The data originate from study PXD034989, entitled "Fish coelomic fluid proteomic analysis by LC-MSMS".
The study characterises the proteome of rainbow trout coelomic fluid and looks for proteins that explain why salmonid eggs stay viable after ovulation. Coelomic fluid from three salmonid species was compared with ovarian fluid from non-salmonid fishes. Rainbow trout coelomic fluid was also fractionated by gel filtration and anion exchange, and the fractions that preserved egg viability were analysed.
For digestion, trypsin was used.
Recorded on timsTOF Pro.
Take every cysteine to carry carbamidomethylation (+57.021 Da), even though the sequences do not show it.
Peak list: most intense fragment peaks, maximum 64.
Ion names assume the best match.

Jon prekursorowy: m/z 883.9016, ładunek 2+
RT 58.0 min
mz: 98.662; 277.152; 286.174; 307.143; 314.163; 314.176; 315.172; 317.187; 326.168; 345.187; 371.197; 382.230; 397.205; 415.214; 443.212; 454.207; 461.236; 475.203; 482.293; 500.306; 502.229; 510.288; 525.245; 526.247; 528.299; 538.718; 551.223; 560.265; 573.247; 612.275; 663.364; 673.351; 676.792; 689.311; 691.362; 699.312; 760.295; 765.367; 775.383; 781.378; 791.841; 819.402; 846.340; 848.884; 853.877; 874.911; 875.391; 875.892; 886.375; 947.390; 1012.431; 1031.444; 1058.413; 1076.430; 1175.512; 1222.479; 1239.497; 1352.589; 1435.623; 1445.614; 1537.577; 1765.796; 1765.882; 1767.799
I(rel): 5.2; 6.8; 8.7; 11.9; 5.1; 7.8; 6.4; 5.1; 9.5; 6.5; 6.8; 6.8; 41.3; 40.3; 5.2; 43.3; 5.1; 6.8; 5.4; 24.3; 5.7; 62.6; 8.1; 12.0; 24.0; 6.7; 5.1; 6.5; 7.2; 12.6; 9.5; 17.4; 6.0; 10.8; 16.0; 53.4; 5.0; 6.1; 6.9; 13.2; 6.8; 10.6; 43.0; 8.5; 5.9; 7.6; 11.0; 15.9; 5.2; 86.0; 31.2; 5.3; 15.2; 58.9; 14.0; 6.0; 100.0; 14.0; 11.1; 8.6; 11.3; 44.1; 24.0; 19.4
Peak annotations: 307.14 = y2; 454.21 = y3; 525.25 = y4; 612.28 = y5; 699.31 = y6; 846.34 = y7; 947.39 = y8; 1076.43 = y9; 538.72 = y9++; 1239.50 = y10; 1352.59 = y11; 676.79 = y11++; 791.84 = y13++; 314.18 = b3; 415.21 = b4; 528.30 = b5; 691.36 = b6; 1012.43 = y9-CH4SO; 1058.41 = y9-H2O; 1222.48 = y10-NH3; 1435.62 = y12-H2O; 397.21 = b4-H2O; 510.29 = b5-H2O; 673.35 = b6-H2O; 286.17 = a3; 500.31 = a5; 663.36 = a6; 875.39 = p-NH3++; 277.15 = int. LY; 875.89 = p-NH3++ iso1
Plausible peptides:
- ALETLYETM[+15.9949]SSAFCK (prob. 0.99)
Calculated mass: 1765.7903 Da
Measured neutral mass: 1765.789 Da
Residues whose order the peaks leave open: A1-L2, C14-K15